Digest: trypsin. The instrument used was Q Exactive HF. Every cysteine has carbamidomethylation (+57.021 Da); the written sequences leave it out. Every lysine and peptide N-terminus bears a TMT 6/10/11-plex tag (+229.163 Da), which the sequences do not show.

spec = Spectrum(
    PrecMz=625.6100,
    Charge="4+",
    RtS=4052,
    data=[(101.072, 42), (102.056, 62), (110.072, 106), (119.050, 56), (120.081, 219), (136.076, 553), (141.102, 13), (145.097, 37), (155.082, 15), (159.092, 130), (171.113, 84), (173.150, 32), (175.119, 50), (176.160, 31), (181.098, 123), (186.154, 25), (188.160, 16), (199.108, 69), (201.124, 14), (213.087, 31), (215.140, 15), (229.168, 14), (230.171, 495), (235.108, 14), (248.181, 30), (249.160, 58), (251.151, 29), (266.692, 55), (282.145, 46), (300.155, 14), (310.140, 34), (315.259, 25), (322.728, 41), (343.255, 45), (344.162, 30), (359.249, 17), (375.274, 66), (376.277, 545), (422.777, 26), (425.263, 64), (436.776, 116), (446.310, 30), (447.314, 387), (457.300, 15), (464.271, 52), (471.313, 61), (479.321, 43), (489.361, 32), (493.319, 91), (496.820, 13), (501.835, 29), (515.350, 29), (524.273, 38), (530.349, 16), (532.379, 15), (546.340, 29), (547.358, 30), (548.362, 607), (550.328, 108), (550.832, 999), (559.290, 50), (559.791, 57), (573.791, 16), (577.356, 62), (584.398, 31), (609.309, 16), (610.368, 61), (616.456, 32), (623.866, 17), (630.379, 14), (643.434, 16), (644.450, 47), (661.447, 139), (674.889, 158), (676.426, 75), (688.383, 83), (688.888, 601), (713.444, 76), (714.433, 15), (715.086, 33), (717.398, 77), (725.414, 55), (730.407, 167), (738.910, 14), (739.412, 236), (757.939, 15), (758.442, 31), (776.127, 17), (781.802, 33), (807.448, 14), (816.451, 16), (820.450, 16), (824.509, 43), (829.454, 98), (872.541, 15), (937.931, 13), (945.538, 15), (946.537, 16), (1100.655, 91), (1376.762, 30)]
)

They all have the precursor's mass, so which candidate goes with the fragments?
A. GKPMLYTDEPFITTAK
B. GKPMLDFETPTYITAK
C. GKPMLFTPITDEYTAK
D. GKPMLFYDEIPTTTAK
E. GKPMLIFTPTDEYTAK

Option B: GKPMLDFETPTYITAK.

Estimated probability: 0.99
Fragment ions:
- 376.277: y1
- 447.314: y2
- 548.362: y3
- 661.447: y4
- 824.509: y5
- 644.450: b2
- 322.728: b2 2+
- 872.541: b4
- 436.776: b4 2+
- 493.319: b5 2+
- 1100.655: b6
- 550.832: b6 2+
- 1376.762: b8
- 688.888: b8 2+
- 739.412: b9 2+
- 359.249: y1-NH3
- 530.349: y3-H2O
- 643.434: y4-H2O
- 730.407: b9-H2O 2+
- 829.454: b11-H2O 2+
- 616.456: a2
- 171.113: internal TP-CO
- 181.098: internal TP-H2O
- 199.108: internal TP
- 215.140: internal IT
- 282.145: internal TPT-H2O
- 300.155: internal TPT
- 102.056: imm E
- 120.081: imm F
- 136.076: imm Y
- 230.171: tag ion